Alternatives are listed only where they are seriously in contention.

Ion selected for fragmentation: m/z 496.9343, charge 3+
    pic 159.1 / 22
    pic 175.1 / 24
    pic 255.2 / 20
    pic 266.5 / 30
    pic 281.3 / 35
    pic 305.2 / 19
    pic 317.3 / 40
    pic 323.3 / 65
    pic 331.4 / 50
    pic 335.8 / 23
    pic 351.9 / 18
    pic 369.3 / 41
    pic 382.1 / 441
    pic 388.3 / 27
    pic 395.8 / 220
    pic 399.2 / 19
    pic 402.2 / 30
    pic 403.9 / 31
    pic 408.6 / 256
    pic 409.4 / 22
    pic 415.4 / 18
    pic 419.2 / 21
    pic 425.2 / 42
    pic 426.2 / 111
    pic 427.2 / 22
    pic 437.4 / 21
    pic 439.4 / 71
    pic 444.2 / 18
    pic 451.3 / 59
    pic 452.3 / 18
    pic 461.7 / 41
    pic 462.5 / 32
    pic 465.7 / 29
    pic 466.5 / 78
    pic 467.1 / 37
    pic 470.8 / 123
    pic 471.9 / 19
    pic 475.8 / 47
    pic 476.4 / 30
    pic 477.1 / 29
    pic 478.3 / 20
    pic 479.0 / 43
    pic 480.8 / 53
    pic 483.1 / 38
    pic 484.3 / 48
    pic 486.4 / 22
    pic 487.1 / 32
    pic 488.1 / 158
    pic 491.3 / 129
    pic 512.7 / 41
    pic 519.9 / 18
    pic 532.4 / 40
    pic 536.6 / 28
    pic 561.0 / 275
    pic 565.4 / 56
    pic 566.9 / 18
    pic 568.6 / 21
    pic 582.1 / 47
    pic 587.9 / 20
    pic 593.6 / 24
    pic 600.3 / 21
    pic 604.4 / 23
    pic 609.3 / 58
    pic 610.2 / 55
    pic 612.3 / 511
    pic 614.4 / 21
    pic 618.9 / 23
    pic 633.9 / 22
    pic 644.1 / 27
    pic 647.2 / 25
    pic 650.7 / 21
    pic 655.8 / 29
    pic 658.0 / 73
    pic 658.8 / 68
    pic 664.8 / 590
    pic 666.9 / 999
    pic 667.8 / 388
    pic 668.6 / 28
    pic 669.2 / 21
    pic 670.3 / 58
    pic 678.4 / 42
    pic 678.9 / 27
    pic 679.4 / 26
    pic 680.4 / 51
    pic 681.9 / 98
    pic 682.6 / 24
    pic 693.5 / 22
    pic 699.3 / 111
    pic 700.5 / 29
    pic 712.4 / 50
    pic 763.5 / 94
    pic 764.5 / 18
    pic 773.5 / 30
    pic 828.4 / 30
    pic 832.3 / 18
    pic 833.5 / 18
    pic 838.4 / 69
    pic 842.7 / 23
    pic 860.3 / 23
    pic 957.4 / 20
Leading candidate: (tmtpro)-AREESWGPPR (0.99)
Matched intensity: 21%; Bond coverage: 7 of 9; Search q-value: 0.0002
Fragment assignments:
y5: 612.3
b7^2: 561.0
b4^2: 395.8
p-H2O^3: 491.3
y4: 426.2
y6: 699.3
y3: 369.3
y7: 828.4
y6 M+1: 700.5
y1: 175.1
immonium W: 159.1
y4 M+1: 427.2
y8: 957.4

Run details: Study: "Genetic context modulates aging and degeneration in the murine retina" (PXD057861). The sample was obtained from Mus musculus. Peptides were produced with trypsin as the protease. Instrument and fragmentation method: Orbitrap Eclipse, CID. Expect fragment mass errors of up to 0.5 m/z.